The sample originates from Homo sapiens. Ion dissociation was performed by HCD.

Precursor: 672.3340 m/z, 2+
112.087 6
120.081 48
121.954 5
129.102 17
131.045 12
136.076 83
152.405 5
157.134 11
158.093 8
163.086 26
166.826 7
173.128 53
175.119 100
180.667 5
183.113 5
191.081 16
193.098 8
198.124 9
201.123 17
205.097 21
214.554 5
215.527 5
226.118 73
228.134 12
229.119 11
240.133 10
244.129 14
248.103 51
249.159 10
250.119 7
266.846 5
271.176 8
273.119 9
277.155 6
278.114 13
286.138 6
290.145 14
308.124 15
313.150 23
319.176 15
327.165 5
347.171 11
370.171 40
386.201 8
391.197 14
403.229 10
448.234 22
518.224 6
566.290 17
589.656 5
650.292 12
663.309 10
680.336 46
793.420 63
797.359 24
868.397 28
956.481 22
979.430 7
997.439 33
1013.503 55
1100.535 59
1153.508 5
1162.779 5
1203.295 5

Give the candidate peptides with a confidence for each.
[Carbamyl]-SLSGYINYLDR - firm, 99%

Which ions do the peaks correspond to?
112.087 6 imm(R-NH3)
120.081 48 ?
121.954 5 ?
129.102 17 ?
131.045 12 b1
136.076 83 imm(Y)
152.405 5 ?
157.134 11 ?
158.093 8 y1-NH3
163.086 26 ?
166.826 7 ?
173.128 53 LS-CO internal
175.119 100 y1
180.667 5 ?
183.113 5 LS-H2O internal
191.081 16 ?
193.098 8 ?
198.124 9 ?
201.123 17 LS internal
205.097 21 ?
214.554 5 ?
215.527 5 ?
226.118 73 b2-H2O
228.134 12 IN internal
229.119 11 LD internal
240.133 10 ?
244.129 14 b2
248.103 51 ?
249.159 10 YI-CO internal
250.119 7 NY-CO internal
266.846 5 ?
271.176 8 ?
273.119 9 y2-NH3
277.155 6 YI internal
278.114 13 NY internal
286.138 6 ?
290.145 14 y2
308.124 15 SGY internal
313.150 23 b3-H2O
319.176 15 ?
327.165 5 ?
347.171 11 ?
370.171 40 b4-H2O
386.201 8 y3-NH3
391.197 14 YIN internal
403.229 10 y3
448.234 22 ?
518.224 6 ?
566.290 17 y4
589.656 5 ?
650.292 12 ?
663.309 10 y5-NH3
680.336 46 y5
793.420 63 y6
797.359 24 ?
868.397 28 ?
956.481 22 y7
979.430 7 ?
997.439 33 ?
1013.503 55 y8
1100.535 59 y9
1153.508 5 ?
1162.779 5 ?
1203.295 5 ?

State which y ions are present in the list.
y1, y2, y3, y4, y5, y6, y7, y8 and y9.

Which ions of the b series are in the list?
b1 and b2.